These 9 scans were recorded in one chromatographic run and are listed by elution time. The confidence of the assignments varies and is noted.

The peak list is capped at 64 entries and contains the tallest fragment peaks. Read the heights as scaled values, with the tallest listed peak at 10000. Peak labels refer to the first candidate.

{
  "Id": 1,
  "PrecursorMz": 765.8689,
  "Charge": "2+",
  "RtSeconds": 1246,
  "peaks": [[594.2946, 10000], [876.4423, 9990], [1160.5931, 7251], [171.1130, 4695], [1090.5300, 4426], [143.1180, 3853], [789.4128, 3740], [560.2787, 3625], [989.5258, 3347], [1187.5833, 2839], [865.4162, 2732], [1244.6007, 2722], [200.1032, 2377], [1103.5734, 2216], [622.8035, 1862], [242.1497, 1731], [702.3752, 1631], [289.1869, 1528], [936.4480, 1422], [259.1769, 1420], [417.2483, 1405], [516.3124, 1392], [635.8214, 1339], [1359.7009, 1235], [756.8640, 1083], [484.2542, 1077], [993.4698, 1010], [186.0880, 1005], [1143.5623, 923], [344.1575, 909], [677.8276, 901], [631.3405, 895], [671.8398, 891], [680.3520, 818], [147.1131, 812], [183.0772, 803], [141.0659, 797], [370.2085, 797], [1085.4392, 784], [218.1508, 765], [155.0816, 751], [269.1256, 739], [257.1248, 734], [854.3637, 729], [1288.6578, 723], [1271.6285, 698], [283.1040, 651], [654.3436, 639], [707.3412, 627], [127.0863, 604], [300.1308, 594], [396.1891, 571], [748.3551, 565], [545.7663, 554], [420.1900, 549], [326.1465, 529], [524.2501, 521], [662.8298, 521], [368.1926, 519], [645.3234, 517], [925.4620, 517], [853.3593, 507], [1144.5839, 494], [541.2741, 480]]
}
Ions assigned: 560.2787 y6 | 707.3412 y7 | 865.4162 y9 | 936.4480 y10 | 993.4698 y11 | 1090.5300 y12 | 545.7663 y12 2+ | 1187.5833 y13 | 594.2946 y13 2+ | 1244.6007 y14 | 622.8035 y14 2+ | 344.1575 b4 | 677.8276 y15-H2O 2+ | 141.0659 b2-H2O | 269.1256 b3-H2O | 326.1465 b4-H2O | 756.8640 p-H2O 2+
Potential peptides: {"GTQGPPGATGFP[Oxidation]GSAGR": "70%"}

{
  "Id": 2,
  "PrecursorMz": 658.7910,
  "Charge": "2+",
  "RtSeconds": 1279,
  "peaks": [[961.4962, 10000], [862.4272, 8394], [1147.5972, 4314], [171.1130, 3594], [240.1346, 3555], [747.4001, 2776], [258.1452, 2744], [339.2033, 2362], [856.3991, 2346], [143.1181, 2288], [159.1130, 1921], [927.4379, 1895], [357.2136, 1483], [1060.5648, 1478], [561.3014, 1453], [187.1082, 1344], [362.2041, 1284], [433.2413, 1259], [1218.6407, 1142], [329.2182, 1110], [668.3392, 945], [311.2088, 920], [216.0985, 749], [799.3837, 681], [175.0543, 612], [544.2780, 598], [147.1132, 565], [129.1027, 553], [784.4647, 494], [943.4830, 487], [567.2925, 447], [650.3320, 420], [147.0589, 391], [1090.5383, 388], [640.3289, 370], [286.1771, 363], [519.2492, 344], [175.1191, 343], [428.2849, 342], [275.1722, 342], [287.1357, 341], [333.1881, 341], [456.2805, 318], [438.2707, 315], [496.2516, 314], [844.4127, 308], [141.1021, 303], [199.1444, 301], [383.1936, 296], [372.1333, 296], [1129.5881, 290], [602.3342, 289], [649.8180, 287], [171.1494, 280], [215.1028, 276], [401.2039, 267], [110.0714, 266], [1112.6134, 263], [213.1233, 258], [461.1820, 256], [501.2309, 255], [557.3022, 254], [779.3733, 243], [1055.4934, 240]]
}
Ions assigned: 175.1191 y1 | 333.1881 y3 | 496.2516 y4 | 567.2925 y5 | 668.3392 y6 | 799.3837 y7 | 856.3991 y8 | 927.4379 y9 | 1055.4934 y10 | 175.0543 b2 | 461.1820 b5 | 650.3320 y6-H2O | 519.2492 y10-H2O 2+ | 372.1333 b4-H2O | 147.0589 a2
Potential peptides: {"CASQAGMTAYGTR": "90%"}
Bonds covered: 10 of 12
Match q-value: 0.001
Species: Mus musculus

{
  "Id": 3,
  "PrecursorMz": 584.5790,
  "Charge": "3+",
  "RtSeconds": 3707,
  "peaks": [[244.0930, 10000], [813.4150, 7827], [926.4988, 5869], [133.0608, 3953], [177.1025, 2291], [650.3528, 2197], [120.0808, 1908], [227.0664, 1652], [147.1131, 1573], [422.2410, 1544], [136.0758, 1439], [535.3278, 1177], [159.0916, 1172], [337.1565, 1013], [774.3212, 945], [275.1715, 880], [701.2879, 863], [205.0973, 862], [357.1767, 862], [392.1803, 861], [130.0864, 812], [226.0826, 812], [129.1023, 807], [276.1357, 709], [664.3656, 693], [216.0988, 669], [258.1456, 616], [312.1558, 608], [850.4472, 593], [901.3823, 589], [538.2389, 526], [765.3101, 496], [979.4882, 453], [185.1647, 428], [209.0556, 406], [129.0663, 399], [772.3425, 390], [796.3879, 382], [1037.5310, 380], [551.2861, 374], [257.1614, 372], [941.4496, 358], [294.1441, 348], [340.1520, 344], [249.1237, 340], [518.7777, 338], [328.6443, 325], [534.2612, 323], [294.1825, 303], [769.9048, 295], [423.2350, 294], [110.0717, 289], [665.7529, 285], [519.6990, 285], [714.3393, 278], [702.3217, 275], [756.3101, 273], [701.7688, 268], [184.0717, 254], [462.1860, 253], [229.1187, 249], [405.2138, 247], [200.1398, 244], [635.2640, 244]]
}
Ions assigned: 147.1131 y1 | 714.3393 y6 | 774.3212 y13 2+ | 205.0973 b2 | 276.1357 b3 | 129.1023 y1-H2O | 130.0864 y1-NH3 | 765.3101 y13-H2O 2+ | 177.1025 a2 | 110.0717 H immonium | 120.0808 F immonium
Potential peptides: {"GFAFVTFDDHDTVDK with a calcium ion in place of two protons (+37.947 Da); the site is not settled": "30%"}

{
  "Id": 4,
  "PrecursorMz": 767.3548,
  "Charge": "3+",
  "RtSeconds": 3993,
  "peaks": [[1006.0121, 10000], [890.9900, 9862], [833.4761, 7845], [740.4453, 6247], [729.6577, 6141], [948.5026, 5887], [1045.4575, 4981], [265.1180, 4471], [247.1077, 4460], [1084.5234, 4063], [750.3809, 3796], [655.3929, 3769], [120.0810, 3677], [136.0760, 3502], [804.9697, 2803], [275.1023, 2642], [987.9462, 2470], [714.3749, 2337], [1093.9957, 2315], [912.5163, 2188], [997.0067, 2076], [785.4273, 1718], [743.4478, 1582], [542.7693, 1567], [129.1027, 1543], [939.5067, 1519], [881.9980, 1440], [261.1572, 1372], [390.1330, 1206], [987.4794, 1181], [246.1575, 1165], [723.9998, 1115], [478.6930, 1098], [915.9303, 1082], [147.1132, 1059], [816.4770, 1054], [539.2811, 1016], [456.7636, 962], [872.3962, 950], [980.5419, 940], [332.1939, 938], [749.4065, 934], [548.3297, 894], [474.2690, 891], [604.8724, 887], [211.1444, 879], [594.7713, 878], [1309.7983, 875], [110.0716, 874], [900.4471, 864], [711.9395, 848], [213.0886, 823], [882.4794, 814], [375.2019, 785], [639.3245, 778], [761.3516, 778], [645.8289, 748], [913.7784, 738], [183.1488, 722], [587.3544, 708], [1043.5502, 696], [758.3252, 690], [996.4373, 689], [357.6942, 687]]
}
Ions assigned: none
Potential peptides: unknown

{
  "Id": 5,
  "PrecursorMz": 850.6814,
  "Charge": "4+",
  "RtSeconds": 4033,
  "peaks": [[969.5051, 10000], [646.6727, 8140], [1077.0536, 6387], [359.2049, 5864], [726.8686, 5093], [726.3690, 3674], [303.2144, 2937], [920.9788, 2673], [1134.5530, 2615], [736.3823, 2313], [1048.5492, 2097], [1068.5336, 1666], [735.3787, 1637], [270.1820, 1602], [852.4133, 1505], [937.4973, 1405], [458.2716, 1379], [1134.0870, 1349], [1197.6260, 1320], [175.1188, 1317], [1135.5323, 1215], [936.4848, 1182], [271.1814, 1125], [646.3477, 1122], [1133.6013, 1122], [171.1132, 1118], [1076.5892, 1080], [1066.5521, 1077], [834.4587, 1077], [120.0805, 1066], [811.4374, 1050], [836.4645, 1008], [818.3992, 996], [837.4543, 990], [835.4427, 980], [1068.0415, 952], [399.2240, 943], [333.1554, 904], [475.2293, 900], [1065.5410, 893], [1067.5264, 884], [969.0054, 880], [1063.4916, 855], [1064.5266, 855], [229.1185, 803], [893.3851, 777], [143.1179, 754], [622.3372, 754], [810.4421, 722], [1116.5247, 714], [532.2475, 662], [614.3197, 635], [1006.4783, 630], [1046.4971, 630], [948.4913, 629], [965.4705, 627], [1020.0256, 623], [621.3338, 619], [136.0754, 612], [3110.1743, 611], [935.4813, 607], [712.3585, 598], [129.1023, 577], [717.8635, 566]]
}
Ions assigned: 175.1188 y1 | 303.2144 y2 | 920.9788 y17 2+ | 614.3197 y17 3+ | 969.5051 y18 2+ | 646.6727 y18 3+ | 1020.0256 y19 2+ | 1048.5492 y20 2+ | 1077.0536 y21 2+ | 1133.6013 y22 2+ | 1197.6260 y24 2+ | 333.1554 b3 | 475.2293 b5 | 893.3851 b9 | 1006.4783 b10 | 1063.4916 b11 | 1068.0415 y21-H2O 2+ | 1068.5336 y21-NH3 2+ | 1116.5247 b12-H2O | 1064.5266 b22-NH3 2+ | 143.1179 int GI-CO | 171.1132 int GI | 120.0805 F immonium
Potential peptides: {"FGQAATMEGIGAIGGTPPAFNRPAPGAEFAPN[Deamidated]KR": "30%", "FGQAATMEGIGAIGGTPPAFN[Deamidated]RPAPGAEFAPNKR": "10%"}
Positional isomers that this scan does not fully resolve.

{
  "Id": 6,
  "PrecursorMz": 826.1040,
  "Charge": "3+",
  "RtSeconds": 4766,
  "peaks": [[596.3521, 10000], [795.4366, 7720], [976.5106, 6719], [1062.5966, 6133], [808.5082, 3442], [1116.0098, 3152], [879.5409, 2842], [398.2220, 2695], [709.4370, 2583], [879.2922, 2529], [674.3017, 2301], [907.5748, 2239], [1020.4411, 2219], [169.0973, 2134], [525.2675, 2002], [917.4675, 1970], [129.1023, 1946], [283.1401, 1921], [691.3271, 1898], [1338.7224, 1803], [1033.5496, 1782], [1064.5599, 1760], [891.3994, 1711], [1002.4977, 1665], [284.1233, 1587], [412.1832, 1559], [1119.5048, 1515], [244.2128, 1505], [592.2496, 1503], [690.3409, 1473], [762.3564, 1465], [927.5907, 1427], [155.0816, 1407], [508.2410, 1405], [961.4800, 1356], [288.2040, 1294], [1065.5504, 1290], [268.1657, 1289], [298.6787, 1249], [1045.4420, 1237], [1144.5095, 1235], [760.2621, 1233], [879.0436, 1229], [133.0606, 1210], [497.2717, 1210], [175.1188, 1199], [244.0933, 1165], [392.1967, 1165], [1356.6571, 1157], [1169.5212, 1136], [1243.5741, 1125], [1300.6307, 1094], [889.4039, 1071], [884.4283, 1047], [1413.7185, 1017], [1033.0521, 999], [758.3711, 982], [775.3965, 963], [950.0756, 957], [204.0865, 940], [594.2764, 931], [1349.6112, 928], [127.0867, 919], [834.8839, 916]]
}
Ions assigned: 175.1188 y1 | 596.3521 y6 | 298.6787 y6 2+ | 709.4370 y7 | 808.5082 y8 | 907.5748 y9 | 1338.7224 y13 | 976.5106 y18 2+ | 1033.0521 y19 2+ | 155.0816 b2 | 284.1233 b3 | 412.1832 b4 | 525.2675 b5 | 834.8839 b15 2+ | 884.4283 b16 2+ | 508.2410 b5-NH3 | 127.0867 a2 | 497.2717 a5 | 1033.5496 y19 2+ isotope
Potential peptides: {"GPEQLPDC[Carbamidomethyl]LKGC[Carbamidomethyl]DVVVIPAGVPR": "90%"}
Bonds covered: 10 of 22
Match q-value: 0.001
Species: Mus musculus

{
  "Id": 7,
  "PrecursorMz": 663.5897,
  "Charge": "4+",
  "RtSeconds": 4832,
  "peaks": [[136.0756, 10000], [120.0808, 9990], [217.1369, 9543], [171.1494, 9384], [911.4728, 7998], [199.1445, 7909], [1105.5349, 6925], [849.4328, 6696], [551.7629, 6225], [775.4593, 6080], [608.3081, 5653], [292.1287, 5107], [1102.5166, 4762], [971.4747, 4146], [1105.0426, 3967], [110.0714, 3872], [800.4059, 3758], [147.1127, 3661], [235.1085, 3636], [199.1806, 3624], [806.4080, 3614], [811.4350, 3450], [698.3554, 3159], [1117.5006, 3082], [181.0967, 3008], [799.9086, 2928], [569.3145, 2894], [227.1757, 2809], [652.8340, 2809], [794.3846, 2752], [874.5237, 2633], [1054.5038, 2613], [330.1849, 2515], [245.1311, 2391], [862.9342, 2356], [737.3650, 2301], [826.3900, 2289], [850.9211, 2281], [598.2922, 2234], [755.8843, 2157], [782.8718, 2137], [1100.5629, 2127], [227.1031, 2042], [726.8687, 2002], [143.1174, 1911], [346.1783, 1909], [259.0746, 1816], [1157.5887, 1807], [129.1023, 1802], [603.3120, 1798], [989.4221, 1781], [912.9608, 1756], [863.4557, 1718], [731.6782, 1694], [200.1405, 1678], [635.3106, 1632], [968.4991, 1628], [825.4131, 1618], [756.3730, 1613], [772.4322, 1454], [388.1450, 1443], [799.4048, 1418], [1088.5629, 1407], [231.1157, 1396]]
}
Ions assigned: 147.1127 y1 | 772.4322 y6 | 1100.5629 y9 | 755.8843 y13 2+ | 806.4080 y14 2+ | 862.9342 y15 2+ | 911.4728 y16 2+ | 968.4991 y17 2+ | 1054.5038 y19 2+ | 1105.0426 y20 2+ | 199.1445 b2 | 330.1849 b3 | 129.1023 y1-H2O | 698.3554 b7-H2O | 171.1494 a2 | 346.1783 int MIT | 388.1450 int TGDN | 110.0714 H immonium | 120.0808 F immonium | 1105.5349 y20 2+ isotope
Potential peptides: {"VVMITGDNPLTACHVAQELHFIDK": "99%"}
Bonds covered: 12 of 23
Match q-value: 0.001

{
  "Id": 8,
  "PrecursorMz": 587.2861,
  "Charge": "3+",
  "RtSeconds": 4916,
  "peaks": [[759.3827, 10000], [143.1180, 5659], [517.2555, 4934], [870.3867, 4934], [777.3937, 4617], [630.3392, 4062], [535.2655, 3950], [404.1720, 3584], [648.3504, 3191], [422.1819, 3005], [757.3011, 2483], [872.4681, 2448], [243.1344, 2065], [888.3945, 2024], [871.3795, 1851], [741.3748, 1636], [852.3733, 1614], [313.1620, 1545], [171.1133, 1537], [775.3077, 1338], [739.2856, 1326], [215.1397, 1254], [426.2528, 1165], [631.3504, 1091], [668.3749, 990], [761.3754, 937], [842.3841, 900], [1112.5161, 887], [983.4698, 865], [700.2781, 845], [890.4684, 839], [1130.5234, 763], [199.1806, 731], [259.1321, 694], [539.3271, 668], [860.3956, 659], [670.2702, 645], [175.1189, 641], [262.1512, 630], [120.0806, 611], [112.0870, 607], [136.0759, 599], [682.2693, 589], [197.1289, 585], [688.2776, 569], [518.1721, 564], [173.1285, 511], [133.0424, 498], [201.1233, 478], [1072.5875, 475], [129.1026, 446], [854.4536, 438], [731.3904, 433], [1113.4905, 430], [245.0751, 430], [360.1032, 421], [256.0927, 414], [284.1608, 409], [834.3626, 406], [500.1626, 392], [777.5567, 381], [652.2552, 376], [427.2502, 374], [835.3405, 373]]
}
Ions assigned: 175.1189 y1 | 404.1720 y3 | 517.2555 y4 | 259.1321 y4 2+ | 630.3392 y5 | 759.3827 y6 | 872.4681 y7 | 1072.5875 y9 | 171.1133 b2 | 688.2776 b7 | 775.3077 b8 | 888.3945 b9 | 1130.5234 b11 | 741.3748 y6-H2O | 854.4536 y7-H2O | 670.2702 b7-H2O | 757.3011 b8-H2O | 870.3867 b9-H2O | 983.4698 b10-H2O | 1112.5161 b11-H2O | 143.1180 a2 | 860.3956 a9 | 173.1285 int SL-CO | 201.1233 int SL | 215.1397 int IE-CO | 243.1344 int IE | 245.0751 int DE | 360.1032 int DED | 112.0870 R-NH3 immonium | 133.0424 C(cam) immonium
Potential peptides: {"GLGTDEDSLIEIIC[Carbamidomethyl]S[Dehydrated]R": "50%", "GLGTDEDSLIE[Dehydrated]IIC[Carbamidomethyl]SR": "25%"}
Positional isomers that this scan does not fully resolve.

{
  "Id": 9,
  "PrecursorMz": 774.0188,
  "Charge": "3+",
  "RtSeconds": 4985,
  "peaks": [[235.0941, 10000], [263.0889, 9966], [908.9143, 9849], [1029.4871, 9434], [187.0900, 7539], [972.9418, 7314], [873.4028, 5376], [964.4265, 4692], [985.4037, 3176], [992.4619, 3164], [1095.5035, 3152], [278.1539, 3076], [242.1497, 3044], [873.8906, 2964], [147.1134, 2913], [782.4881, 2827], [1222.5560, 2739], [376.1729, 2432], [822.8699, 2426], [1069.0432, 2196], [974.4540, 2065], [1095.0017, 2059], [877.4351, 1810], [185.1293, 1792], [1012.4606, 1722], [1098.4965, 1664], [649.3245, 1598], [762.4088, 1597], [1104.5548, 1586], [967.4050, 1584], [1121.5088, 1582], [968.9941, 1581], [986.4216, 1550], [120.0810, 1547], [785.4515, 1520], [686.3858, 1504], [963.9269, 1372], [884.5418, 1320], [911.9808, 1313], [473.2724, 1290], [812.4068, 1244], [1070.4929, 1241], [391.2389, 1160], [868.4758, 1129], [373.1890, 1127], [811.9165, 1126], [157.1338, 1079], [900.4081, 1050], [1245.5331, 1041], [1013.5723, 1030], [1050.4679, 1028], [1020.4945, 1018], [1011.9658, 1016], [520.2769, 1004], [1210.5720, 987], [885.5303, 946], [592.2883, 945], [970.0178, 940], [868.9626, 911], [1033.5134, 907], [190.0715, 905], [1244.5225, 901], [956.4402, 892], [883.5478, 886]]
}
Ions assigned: 147.1134 y1 | 278.1539 y2 | 391.2389 y3 | 520.2769 y4 | 649.3245 y5 | 762.4088 y6 | 877.4351 y7 | 992.4619 y8 | 1121.5088 y9 | 1222.5560 y10 | 822.8699 y14 2+ | 908.9143 y16 2+ | 972.9418 y17 2+ | 1029.4871 y18 2+ | 1095.0017 y19 2+ | 263.0889 b2 | 376.1729 b3 | 985.4037 b9 | 1098.4965 b10 | 974.4540 y8-H2O | 964.4265 y17-NH3 2+ | 967.4050 b9-H2O | 235.0941 a2 | 242.1497 int LQ | 373.1890 int MLQ | 1095.5035 y19 2+ isotope
Potential peptides: {"MMLQATGETITEDDIEELMK + a sodium ion in place of a proton (+21.982 Da) (site open)": "90%"}
Species: Mus musculus

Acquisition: The sample originates from Mus musculus. The sample: material: primary myoblasts; genotype: floxed control (Tnf flox); time: 2 days differentiation; extract: nuclear protein fraction. Digested with trypsin. Fragmentation was carried out by HCD, with Orbitrap Exploris 480 as the instrument.